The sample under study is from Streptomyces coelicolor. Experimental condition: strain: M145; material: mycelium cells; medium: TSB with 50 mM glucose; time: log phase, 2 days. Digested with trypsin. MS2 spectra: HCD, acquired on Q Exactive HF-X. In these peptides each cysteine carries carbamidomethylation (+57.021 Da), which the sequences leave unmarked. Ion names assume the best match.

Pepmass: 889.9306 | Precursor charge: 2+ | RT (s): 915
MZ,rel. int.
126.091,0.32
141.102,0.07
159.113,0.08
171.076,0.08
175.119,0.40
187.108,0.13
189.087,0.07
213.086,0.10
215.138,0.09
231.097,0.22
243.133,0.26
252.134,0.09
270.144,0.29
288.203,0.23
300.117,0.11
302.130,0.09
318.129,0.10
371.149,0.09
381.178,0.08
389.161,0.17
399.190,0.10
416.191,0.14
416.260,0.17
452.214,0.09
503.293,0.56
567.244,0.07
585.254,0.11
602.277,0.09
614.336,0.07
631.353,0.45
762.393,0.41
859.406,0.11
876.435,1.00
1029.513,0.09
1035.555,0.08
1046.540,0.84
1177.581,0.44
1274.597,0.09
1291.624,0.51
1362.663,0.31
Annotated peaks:
175.12: y1 +R
288.20: y2 +L
416.26: y3 +Q
503.29: y4 +S
631.35: y5 +Q
762.39: y6 +M
876.44: y7 +N
1046.54: y8 +K(+42.01)
1177.58: y9 +M
1291.62: y10 +N
1362.66: y11 +A
187.11: b2 +VS
602.28: b6
452.21: b8²⁺ +MK(+42.01)
859.41: y7-NH3
1029.51: y8-NH3
1274.60: y10-NH3
270.14: b3-H2O
399.19: b4-H2O
585.25: b6-NH3
159.11: a2
171.08: int. ST-H2O
189.09: int. ST
213.09: int. TE-H2O
231.10: int. TE
300.12: int. STE-H2O
318.13: int. STE
126.09: imm. K(ac)-NH3
Match: VSTEANMK(+42.01)NMQSQLR - 99%
Error: +0.9 ppm
Matched intensity: 85%
Residues whose order the peaks leave open: V1-S2, T3-E4